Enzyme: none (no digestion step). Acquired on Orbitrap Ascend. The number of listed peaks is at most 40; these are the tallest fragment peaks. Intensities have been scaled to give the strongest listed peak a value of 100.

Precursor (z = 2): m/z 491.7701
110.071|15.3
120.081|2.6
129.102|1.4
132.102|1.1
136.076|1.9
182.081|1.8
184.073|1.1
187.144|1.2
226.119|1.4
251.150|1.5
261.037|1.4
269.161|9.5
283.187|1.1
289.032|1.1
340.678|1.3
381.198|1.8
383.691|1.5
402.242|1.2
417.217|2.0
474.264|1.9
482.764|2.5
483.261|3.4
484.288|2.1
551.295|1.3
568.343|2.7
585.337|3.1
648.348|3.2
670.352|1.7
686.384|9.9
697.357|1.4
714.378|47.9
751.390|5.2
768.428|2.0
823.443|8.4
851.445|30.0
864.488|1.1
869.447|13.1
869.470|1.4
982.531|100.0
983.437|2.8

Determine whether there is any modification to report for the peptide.
No, none to report.

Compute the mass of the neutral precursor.
981.526 Da = 2 × (m/z − 1.00728).

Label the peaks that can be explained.
132.102	y1
269.161	y2
484.288	b4
585.337	b5
714.378	b6
851.445	b7
251.150	y2-H2O
697.357	b6-NH3
417.217	b7-H2O²⁺
686.384	a6
823.443	a7
482.764	precursor-H2O²⁺
483.261	precursor-NH3²⁺
982.531	precursor
110.071	immonium H

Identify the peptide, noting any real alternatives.
REVVTEHL
Estimated probability: 99%

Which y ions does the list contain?
y1 and y2.